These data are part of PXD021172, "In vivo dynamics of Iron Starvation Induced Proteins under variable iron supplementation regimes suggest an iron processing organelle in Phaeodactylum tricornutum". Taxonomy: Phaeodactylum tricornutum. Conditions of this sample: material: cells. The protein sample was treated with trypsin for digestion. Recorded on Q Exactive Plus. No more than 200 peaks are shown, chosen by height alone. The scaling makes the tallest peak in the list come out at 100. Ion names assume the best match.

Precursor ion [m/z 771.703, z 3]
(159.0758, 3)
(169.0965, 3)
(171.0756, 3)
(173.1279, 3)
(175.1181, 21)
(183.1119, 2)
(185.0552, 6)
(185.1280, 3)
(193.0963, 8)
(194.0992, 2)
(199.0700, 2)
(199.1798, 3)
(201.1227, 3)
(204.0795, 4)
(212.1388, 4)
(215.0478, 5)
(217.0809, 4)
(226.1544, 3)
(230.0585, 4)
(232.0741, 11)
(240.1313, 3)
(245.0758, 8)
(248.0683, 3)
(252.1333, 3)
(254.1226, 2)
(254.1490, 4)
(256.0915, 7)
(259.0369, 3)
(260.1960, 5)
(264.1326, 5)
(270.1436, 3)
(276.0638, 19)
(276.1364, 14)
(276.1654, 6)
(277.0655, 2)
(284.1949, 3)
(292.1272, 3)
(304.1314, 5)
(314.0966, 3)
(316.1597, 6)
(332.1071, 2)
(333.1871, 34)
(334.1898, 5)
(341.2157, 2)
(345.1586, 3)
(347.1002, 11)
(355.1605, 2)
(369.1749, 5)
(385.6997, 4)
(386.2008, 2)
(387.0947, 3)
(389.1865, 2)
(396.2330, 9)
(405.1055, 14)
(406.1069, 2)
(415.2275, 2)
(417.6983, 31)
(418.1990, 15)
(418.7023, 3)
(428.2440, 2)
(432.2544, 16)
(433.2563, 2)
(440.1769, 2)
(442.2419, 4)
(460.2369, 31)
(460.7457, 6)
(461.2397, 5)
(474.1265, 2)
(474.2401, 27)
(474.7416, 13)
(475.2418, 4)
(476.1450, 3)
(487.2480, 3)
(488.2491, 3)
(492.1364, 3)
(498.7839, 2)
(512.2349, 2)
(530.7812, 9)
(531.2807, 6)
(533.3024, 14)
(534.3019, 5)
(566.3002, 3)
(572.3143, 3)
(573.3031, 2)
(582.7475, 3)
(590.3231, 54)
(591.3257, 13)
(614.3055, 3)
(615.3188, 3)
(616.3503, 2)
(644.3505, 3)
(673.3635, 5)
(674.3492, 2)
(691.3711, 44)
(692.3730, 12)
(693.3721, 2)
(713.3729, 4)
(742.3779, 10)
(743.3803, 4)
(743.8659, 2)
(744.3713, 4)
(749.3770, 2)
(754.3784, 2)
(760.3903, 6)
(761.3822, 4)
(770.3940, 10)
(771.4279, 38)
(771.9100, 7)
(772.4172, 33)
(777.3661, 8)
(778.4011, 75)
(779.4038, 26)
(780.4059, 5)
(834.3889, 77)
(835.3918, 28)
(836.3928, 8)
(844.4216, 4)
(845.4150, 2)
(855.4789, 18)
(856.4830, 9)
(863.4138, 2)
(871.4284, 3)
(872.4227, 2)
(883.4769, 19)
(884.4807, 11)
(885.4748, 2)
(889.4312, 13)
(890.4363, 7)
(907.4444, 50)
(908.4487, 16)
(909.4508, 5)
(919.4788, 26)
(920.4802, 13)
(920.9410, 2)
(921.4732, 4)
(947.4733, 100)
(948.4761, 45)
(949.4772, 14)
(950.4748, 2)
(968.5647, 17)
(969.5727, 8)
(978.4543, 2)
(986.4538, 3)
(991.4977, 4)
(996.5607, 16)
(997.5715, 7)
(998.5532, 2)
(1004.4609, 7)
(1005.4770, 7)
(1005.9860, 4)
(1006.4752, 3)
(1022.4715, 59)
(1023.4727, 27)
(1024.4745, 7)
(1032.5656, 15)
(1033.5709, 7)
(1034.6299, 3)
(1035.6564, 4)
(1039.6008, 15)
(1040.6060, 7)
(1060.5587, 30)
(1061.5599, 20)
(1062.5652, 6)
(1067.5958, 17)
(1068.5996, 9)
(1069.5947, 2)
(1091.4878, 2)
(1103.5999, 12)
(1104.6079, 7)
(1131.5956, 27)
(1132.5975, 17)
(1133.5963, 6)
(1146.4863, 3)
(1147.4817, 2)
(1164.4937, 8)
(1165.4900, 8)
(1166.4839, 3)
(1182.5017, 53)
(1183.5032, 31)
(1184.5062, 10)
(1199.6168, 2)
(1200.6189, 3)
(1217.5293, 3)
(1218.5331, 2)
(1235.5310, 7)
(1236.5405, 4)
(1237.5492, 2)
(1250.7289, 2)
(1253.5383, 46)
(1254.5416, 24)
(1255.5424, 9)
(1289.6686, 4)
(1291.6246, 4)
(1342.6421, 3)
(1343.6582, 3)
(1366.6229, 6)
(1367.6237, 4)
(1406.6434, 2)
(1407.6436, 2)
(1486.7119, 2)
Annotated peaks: b8 (947.47); b7 (834.39); y8 (778.40); y10 (1022.47); y6 (590.32); y11 (1182.50); y9 (907.44); y12 (1253.54); b8 isotope (948.48); y7 (691.37); y3 (333.19); b3 (460.24); b7^2 (417.70); y11 isotope (1183.50); b9 (1060.56); b7 isotope (835.39); y10 isotope (1023.47); b10 (1131.60); b8^2 (474.24); y8 isotope (779.40); a8 (919.48); y12 isotope (1254.54); y1 (175.12); b9 isotope (1061.56); internal C(+57.02)D (276.06); b8-CH4SO (883.48); b10-CH4SO (1067.60); b10 isotope (1132.60); b9-CH4SO (996.56); y9 isotope (908.45); y4 (432.25); a9 (1032.57); b7^2 isotope (418.20); internal C(+57.02)DE (405.11); y5 (533.30); b8 2nd isotope (949.48); a2 (276.14); y6 isotope (591.33); b8^2 isotope (474.74); a8 isotope (920.48); y9-H2O (889.43); y7 isotope (692.37); a10 (1103.60); internal AC(+57.02)D (347.10); internal AC(+57.02) (232.07); b8-CH4SO isotope (884.48); b7-CH4SO (770.39); y11 2nd isotope (1184.51); b9^2 (530.78); b3-CH4SO (396.23); y12 2nd isotope (1255.54); b10-CH4SO isotope (1068.60); b7 2nd isotope (836.39); y11-H2O (1164.49); internal DE (245.08); y11-H2O isotope (1165.49); b6 (777.37); a10 isotope (1104.61); y10-H2O (1004.46); a9 isotope (1033.57); y9-H2O isotope (890.44); y19^2 (1005.48); y10 2nd isotope (1024.47); b9-CH4SO isotope (997.57); y12-H2O (1235.53); b9 2nd isotope (1062.57); y8-H2O (760.39); y2 (276.17); b9^2 isotope (531.28); b10 2nd isotope (1133.60); y13 (1366.62); y3-NH3 (316.16); b3 isotope (461.24); b2 (304.13); y8 2nd isotope (780.41); y5 isotope (534.30); y3 isotope (334.19); y7-H2O (673.36); y9 2nd isotope (909.45); y12-H2O isotope (1236.54); internal ES (217.08); y19^2 isotope (1005.99); internal AC(+57.02)-CO (204.08); b11 (1291.62); y13 isotope (1367.62); b8^2 2nd isotope (475.24); b6-CH4SO (713.37); y8-NH3 (761.38); internal TV-CO (173.13); internal TV (201.12); internal PGYGL (488.25); y11-H2O 2nd isotope (1166.48); b7^2 2nd isotope (418.70); y11-H2O^2 (582.75); b5 (614.31); internal TG (159.08); b2-CH4SO (240.13); y6-H2O (572.31); internal AC(+57.02)DE (476.15); internal LA (185.13); internal LAC(+57.02) (345.16); internal GLL (284.19); internal C(+57.02)D-CO (248.07); internal C(+57.02)DE-H2O (387.09); b10^2 (566.30); internal DES-H2O (314.10); b4-H2O^2 (270.14); internal C(+57.02)DES (492.14); b8 3rd isotope (950.47); internal DES (332.11); b10-CH4SO 2nd isotope (1069.59); y4-NH3 (415.23); y7-NH3 (674.35); b6^2 (389.19); b12 (1406.64); internal C(+57.02)D isotope (277.07); internal ES-H2O (199.07); a6 (749.38); internal TV-H2O (183.11); y7 2nd isotope (693.37); b12 isotope (1407.64); y4 isotope (433.26); y12-H2O 2nd isotope (1237.55); internal C(+57.02)DE isotope (406.11)
Peptide candidates:
  (+57.02)-M(+15.99)VRPGYGLLAC(+57.02)DESTGTVGTR (more likely than not)
Observed mass: 2312.087 Da